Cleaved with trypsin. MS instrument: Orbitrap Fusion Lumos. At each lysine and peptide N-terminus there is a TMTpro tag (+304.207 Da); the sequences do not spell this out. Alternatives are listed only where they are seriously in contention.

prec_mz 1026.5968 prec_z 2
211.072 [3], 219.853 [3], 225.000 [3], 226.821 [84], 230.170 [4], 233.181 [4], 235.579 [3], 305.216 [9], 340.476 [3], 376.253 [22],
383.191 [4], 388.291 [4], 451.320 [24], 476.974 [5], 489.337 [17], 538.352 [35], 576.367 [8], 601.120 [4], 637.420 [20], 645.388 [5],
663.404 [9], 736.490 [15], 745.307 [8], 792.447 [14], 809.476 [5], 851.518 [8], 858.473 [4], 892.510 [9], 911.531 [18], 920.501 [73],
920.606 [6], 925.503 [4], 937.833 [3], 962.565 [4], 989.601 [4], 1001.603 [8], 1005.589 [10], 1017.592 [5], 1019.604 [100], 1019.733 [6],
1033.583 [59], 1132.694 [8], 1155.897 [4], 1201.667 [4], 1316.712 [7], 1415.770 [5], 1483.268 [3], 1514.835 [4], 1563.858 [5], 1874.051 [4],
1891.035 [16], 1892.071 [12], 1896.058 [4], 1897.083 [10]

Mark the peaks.
y1+ (451.320), y2+ (538.352), y3+ (637.420), y4+ (736.490), y5+ (851.518), y7+ (1019.604), y8+ (1132.694), y12+ (1563.858), b1+ (376.253), b2+ (489.337), b3+ (576.367), b4+ (663.404), b5+ (792.447), b6+ (920.501), b7+ (1033.583), b9+ (1201.667), b10+ (1316.712), b11+ (1415.770), b12+ (1514.835), y7-H2O+ (1001.603), b4-H2O+ (645.388), a6+ (892.510), a7+ (1005.589), precursor-H2O++ (1017.592), internal PADV (383.191), whole tag (305.216)

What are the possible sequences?
AISSEQIPADVVSK
Certainty: firm

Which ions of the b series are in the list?
b1, b2, b3, b4, b5, b6, b7, b9, b10, b11 and b12.